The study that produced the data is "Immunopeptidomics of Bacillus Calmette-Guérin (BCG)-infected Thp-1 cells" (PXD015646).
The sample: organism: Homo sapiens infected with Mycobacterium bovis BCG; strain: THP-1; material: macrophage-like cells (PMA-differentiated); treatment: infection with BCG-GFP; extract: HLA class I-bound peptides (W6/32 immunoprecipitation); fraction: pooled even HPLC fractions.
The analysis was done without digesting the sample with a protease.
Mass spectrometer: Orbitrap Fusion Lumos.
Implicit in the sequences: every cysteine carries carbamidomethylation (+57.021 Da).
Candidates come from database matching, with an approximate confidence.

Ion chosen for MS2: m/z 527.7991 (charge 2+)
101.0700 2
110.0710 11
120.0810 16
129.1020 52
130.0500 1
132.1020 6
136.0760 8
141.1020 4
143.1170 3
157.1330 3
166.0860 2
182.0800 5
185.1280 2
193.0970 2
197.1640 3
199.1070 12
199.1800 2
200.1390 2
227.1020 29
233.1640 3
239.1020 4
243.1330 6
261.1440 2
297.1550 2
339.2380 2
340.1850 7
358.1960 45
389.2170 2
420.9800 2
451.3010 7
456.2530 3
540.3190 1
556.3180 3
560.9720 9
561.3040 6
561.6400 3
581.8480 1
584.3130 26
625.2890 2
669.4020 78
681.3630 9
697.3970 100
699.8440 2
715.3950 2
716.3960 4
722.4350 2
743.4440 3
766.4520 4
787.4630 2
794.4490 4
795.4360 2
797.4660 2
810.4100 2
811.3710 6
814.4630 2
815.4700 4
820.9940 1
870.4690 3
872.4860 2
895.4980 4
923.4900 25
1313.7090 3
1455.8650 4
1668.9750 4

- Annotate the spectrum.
  y1 132.10; y2 261.14; y3 358.20; y7 870.47; b2 185.13; b4 456.25; b5 584.31; b6 697.40; b7 794.45; b8 923.49; y2-18 243.13; y3-18 340.19; b7-17(2+) 389.22; a2 157.13; a5 556.32; a6 669.40; a7 766.45; a8 895.50; int. PE-28 199.11; int. PE 227.10; Imm-Q 101.07

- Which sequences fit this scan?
  ALRDQIPEL
Conf.: 99%

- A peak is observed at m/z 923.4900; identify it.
  The signal at m/z 923.4900 corresponds to b8, namely the first 8 residues (ALRDQIPE), charge 1+.

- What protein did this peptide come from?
  Myc proto-oncogene protein (MYC, P01106, Homo sapiens), residues 391 to 399.

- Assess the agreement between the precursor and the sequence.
  A theoretical m/z of 527.7982 puts the error at +1.7 ppm.

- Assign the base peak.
  The m/z 697.3970 peak is b6, meaning the first 6 residues (ALRDQI), charge 1+.